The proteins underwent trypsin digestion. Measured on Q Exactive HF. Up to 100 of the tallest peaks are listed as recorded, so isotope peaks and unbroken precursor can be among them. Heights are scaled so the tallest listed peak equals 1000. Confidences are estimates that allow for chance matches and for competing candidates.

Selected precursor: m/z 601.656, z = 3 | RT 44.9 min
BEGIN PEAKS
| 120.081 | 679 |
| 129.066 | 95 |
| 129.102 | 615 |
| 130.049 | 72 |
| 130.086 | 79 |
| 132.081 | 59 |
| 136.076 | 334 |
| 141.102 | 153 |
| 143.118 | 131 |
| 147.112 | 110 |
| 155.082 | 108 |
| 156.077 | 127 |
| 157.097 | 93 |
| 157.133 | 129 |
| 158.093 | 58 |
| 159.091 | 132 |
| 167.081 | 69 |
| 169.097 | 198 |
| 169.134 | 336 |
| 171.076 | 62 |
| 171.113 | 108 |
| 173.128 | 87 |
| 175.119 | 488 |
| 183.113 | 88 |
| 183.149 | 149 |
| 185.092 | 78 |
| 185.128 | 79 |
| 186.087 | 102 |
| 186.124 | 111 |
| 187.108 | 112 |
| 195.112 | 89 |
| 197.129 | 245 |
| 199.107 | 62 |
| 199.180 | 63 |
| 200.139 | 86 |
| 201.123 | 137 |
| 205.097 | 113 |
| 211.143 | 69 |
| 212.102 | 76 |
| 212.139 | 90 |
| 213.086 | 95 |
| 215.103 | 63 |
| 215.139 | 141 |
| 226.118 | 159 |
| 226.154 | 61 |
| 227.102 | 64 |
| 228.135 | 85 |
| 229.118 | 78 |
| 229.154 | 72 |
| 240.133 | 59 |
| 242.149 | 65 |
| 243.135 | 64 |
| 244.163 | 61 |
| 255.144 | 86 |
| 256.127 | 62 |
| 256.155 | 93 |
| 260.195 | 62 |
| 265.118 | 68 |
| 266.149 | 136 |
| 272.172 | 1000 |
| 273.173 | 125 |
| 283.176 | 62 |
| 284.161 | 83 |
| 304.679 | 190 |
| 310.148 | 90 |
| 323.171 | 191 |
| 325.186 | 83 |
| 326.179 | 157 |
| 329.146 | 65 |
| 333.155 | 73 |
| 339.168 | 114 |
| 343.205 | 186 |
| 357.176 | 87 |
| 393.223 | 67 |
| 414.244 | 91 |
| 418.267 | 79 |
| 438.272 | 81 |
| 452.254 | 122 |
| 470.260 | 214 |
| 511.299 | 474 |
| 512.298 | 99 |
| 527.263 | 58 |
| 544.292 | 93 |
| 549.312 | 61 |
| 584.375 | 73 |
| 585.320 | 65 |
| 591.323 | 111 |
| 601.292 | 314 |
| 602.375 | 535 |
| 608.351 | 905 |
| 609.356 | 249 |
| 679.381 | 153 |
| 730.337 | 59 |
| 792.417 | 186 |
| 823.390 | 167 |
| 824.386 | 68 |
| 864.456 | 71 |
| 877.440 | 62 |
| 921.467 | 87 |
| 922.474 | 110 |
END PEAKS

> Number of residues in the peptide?
18 residues in total.

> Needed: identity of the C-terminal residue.
Arginine, symbol R.

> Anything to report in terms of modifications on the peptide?
Nope.

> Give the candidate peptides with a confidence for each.
1. IPSATPPQFGQAPPAPAR, high, 98%

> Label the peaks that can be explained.
y1 at 175.12 | y3 at 343.21 | y4 at 414.24 | y5 at 511.30 | y5²⁺ at 256.16 | y6 at 608.35 | y6²⁺ at 304.68 | y7 at 679.38 | y9 at 864.46 | b2 at 211.14 | b5 at 470.26 | b8 at 792.42 | y1-NH3 at 158.09 | y3-NH3 at 326.18 | y6-NH3 at 591.32 | b5-H2O at 452.25 | b6-H2O at 549.31 | b9-H2O at 921.47 | b9-NH3 at 922.47 | a2 at 183.15 | internal APA at 240.13 | internal PSA at 256.13 | internal APP at 266.15 | internal PPQ at 323.17 | internal QFG at 333.16 | internal PSAT at 357.18 | internal PPQFG at 527.26 | imm(F) at 120.08 | y5 isotope at 512.30 | y6 isotope at 609.36

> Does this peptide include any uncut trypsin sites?
Missed sites: 0.

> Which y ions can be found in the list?
y1, y3, y4, y5, y6, y7 and y9.

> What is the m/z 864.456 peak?
You are looking at y9 at m/z 864.456, which corresponds to the last 9 residues (GQAPPAPAR), charge 1+.